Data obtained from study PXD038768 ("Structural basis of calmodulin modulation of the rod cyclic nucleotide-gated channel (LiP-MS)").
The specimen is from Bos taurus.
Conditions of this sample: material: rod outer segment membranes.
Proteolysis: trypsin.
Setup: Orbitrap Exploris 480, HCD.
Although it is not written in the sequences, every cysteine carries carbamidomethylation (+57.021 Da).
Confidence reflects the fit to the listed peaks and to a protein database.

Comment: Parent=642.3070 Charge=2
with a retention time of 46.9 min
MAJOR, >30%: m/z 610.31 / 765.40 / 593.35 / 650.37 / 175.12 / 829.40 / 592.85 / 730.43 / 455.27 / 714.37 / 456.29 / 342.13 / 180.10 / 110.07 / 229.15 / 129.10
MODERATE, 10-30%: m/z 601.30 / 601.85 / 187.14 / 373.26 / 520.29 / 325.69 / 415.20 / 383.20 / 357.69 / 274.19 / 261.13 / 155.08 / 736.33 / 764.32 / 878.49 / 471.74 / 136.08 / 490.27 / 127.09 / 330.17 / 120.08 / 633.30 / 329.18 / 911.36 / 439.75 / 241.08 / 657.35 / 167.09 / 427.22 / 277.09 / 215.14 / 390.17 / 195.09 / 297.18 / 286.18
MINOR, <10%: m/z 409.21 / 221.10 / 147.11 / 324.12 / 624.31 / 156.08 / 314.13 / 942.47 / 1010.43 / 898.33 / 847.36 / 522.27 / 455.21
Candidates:
  [-17.0265]-QETLDGHM[+15.9949]VVR (99%)
Mods: cyclisation to pyroglutamate on the N-terminus and oxidation on M8 | Error: +1.4 ppm | Share of listed intensity explained: 65% | Protein's organism: Bos taurus | Residues whose order the peaks leave open: Q1-E2
Explained peaks: imm. H = 110.07; y1 = 175.12; b2 = 241.08; y2 = 274.19; y5-CH4SO^2 = 297.18; a3 = 314.13; b3-H2O = 324.12; y6-CH4SO^2 = 325.69; y5^2 = 329.18; internal-TLD = 330.17; b3 = 342.13; y6^2 = 357.69; y3 = 373.26; y7-CH4SO^2 = 383.20; y7^2 = 415.20; a4 = 427.22; y8-CH4SO^2 = 439.75; b4 = 455.21; y4-CH4SO = 456.29; y8^2 = 471.74; y9-CH4SO^2 = 490.27; y4 = 520.29; y9^2 = 522.27; y5-CH4SO = 593.35; precursor-CH4SO^2 = 610.31; precursor-H2O^2 = 633.30; y6-CH4SO = 650.37; y5 = 657.35; y6 = 714.37; a7 = 736.33; b7 = 764.32; y7-CH4SO = 765.40; y7 = 829.40; b8-CH4SO = 847.36; y8-CH4SO = 878.49; b8 = 911.36; b9 = 1010.43